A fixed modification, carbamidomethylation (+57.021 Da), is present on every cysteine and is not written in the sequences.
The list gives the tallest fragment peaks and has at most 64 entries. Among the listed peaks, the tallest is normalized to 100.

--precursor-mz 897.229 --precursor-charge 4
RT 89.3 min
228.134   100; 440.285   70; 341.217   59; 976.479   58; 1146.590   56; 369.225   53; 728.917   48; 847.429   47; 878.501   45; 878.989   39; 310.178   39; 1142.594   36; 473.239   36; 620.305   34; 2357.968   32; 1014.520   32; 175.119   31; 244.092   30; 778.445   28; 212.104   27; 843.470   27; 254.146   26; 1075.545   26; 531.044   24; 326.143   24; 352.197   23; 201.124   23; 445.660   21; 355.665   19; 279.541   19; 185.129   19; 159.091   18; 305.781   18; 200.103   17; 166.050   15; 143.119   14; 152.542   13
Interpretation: LNIVIEKPGHGALNVEALAQDGSIAVENLFYYK (prob. 90%)
Modified residues: none | Share of listed intensity explained: 59% | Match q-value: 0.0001 | Protein: Mitochondrial acidic protein mam33 (MMYC01_208222, A0A175VTP0) | Protein positions: 192-224 | Observed mass: 3584.887 Da
Fragment ions: 185.129 -> internal AL, 200.103 -> internal AQ, 201.124 -> internal SI, 228.134 -> b2+, 244.092 -> internal QD, 310.178 -> y2+, 341.217 -> b3+, 440.285 -> b4+, 473.239 -> y3+, 620.305 -> y4+, 728.917 -> b14++, 778.445 -> b15++, 847.429 -> y6+, 878.501 -> b17++, 976.479 -> y7+, 1075.545 -> y8+, 1146.590 -> y9+

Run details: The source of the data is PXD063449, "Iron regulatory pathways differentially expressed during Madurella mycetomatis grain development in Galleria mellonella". Sample species: Madurella mycetomatis. Conditions of this sample: strain: MM55; material: mycelia; treatment: iron limitation; time: 7 days; medium: iron-deplete yeast nitrogen base with glucose and glutamine, pH 6.5; extract: SDS lysate, FASP tryptic digest. Peptides were generated by digestion with trypsin. Spectra from Q Exactive, fragmentation method HCD.